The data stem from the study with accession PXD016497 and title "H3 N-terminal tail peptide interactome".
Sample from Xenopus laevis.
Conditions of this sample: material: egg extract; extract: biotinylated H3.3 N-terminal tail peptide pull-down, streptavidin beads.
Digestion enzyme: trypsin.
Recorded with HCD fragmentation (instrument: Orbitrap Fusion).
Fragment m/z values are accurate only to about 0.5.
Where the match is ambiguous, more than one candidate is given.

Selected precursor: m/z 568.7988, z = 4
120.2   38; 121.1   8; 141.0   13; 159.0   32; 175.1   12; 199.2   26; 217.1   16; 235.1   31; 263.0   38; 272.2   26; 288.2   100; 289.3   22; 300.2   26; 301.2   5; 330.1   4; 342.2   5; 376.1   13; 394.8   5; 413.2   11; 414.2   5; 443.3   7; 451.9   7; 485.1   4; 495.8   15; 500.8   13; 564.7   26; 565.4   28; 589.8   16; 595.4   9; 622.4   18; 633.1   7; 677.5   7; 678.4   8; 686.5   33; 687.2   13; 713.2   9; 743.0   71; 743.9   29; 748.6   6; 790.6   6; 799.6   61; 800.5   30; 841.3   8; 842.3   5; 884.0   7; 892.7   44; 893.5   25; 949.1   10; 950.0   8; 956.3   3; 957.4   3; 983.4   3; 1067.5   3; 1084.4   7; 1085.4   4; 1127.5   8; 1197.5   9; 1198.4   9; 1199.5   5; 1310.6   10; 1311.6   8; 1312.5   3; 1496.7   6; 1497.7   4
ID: FDLLWLIQDKPDRDNDLR
Estimated confidence: confident
Competing matches: none in contention
Mods: none
Theoretical neutral mass: 2271.1648 Da
Precursor mass error: +0.6 ppm
Matched intensity: 54%
Species: Xenopus laevis
Neutral mass: 2271.166 Da
Peak assignments:
120.2   38 (imm F); 121.1   8 (unassigned); 141.0   13 (unassigned); 159.0   32 (imm W); 175.1   12 (y1); 199.2   26 (unassigned); 217.1   16 (unassigned); 235.1   31 (a2); 263.0   38 (b2); 272.2   26 (unassigned); 288.2   100 (y2); 289.3   22 (unassigned); 300.2   26 (unassigned); 301.2   5 (unassigned); 330.1   4 (unassigned); 342.2   5 (unassigned); 376.1   13 (b3); 394.8   5 (unassigned); 413.2   11 (unassigned); 414.2   5 (unassigned); 443.3   7 (unassigned); 451.9   7 (unassigned); 485.1   4 (unassigned); 495.8   15 (y12+++); 500.8   13 (y8++); 564.7   26 (unassigned); 565.4   28 (unassigned); 589.8   16 (unassigned); 595.4   9 (y14+++); 622.4   18 (y10++); 633.1   7 (y15+++); 677.5   7 (unassigned); 678.4   8 (unassigned); 686.5   33 (y11++); 687.2   13 (unassigned); 713.2   9 (unassigned); 743.0   71 (y12++ or b12++); 743.9   29 (unassigned); 748.6   6 (unassigned); 790.6   6 (y13-H2O++); 799.6   61 (y13++); 800.5   30 (unassigned); 841.3   8 (unassigned); 842.3   5 (unassigned); 884.0   7 (unassigned); 892.7   44 (y14++); 893.5   25 (unassigned); 949.1   10 (y15++); 950.0   8 (unassigned); 956.3   3 (unassigned); 957.4   3 (unassigned); 983.4   3 (y8-NH3); 1067.5   3 (unassigned); 1084.4   7 (unassigned); 1085.4   4 (unassigned); 1127.5   8 (b9-NH3); 1197.5   9 (unassigned); 1198.4   9 (unassigned); 1199.5   5 (unassigned); 1310.6   10 (unassigned); 1311.6   8 (unassigned); 1312.5   3 (unassigned); 1496.7   6 (unassigned); 1497.7   4 (unassigned)